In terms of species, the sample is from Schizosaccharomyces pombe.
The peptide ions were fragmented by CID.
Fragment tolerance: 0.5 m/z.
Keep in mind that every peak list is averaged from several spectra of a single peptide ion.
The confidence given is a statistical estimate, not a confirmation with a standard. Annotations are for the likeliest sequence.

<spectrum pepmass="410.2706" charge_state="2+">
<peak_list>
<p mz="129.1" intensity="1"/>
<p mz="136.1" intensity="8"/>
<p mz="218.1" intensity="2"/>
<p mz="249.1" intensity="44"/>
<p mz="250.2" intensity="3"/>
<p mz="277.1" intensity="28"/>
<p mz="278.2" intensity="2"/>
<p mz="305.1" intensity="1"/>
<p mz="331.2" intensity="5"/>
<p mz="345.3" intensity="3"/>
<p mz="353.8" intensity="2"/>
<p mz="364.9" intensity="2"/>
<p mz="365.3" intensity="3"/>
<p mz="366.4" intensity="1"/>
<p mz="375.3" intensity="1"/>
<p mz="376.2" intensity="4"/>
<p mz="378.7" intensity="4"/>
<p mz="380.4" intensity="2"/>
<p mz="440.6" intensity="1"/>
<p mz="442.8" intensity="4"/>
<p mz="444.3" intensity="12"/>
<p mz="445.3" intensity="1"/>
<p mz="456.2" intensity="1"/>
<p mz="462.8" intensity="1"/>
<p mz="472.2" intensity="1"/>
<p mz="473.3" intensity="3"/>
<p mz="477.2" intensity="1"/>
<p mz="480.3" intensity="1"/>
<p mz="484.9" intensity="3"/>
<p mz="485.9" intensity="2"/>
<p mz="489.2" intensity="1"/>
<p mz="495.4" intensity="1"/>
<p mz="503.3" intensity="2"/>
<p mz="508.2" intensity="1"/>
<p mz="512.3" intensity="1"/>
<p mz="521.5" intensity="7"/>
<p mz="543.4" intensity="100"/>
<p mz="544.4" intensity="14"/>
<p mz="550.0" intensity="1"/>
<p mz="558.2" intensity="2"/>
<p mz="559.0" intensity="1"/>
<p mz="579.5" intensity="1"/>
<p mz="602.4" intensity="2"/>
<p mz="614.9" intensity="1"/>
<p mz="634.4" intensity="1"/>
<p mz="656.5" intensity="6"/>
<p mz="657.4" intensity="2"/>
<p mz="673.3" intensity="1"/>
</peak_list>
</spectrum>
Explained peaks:
331.2  y3
444.3  y4
543.4  y5
656.5  y6
277.1  b2
376.2  b3
249.1  a2
445.3  y4+i
544.4  y5+i
657.4  y6+i
Leading candidate: YLVLLAK (99%)
Mods: none
Molecular formula: C41H70N8O9
Calculated monoisotopic mass: 818.5266 Da
Matched intensity: 73%